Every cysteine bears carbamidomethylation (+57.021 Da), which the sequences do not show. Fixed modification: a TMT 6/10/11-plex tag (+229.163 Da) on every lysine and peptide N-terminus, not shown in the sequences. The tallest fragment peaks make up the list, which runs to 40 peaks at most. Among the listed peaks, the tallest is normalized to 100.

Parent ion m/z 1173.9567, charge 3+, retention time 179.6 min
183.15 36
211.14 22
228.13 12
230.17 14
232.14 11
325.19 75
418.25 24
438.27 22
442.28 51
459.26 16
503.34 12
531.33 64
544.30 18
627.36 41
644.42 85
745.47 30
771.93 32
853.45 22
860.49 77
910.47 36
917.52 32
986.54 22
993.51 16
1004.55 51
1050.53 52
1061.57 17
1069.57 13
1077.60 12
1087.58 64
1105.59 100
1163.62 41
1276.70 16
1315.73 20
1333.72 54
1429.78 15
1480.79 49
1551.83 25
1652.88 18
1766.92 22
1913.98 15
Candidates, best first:
1. STLITDGSTPINLFNTAFGLLGM[+15.9949]GPEGQPLGR | fairly confident
PTMs: oxidation on M23
Chemical formula: C153[13C]4H252N39[15N]O49S
Calculated mass: 3518.8282 Da
Intensity explained: 93%
Interpreted peaks:
183.15 internal-PI-28
211.14 internal-PI
228.13 internal-IN
230.17 cleaved tag
232.14 y2
325.19 internal-PIN
418.25 b2
438.27 internal-PINL
442.28 y4
503.34 a3
531.33 b3
627.36 y6
644.42 b4
745.47 b5
853.45 y8
860.49 b6
910.47 y9
917.52 b7
986.54 b8-18
993.51 y10-64
1004.55 b8
1050.53 y11-64
1077.60 a9
1087.58 b9-18
1105.59 b9
1163.62 y12-64
1276.70 y13-64
1315.73 b11
1333.72 y14-64
1429.78 b12
1480.79 y15-64
1551.83 y16-64
1652.88 y17-64
1766.92 y18-64
1913.98 y19-64

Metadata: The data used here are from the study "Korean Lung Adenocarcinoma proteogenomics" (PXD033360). Species sampled: Homo sapiens. The sample: material: lung tissue; clinical group: never-smoker lung adenocarcinoma without EGFR or ALK alteration; extract: tryptic peptides, high-pH reversed-phase fraction, global proteome; fraction: 4. Proteolysis was carried out with trypsin. Note that the data were acquired on Q Exactive with HCD fragmentation.